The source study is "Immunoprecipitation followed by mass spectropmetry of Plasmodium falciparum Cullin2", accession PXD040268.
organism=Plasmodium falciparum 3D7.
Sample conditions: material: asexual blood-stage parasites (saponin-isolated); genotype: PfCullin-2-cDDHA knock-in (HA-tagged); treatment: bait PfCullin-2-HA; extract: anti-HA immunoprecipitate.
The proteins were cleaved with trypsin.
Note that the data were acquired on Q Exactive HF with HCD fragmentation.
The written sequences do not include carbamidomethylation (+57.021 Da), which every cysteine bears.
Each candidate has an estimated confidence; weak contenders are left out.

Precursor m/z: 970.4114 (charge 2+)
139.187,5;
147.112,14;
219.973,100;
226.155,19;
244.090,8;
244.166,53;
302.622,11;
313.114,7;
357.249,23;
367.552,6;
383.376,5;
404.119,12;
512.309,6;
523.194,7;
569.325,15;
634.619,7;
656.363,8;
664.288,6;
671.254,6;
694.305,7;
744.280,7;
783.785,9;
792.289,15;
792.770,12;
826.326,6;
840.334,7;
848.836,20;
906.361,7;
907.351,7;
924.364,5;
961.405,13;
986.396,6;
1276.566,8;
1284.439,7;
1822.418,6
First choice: NECFLSHKDDSPDLPK and a calcium ion in place of two protons (+37.947 Da), position not fixed by the fragments, probability 90%
Species: Bos taurus
Assigned peaks: 147.112 is y1; 226.155 is y2-H2O; 244.090 is b2; 244.166 is y2; 357.249 is y3; 404.119 is b3; 569.325 is y5; 656.363 is y6; 664.288 is b5; 783.785 is b13-NH3++; 792.289 is b13++; 840.334 is b14-NH3++; 848.836 is b14++; 906.361 is y8-H2O; 907.351 is y8-NH3; 924.364 is y8; 961.405 is p-H2O++; 1276.566 is y11; 1284.439 is b10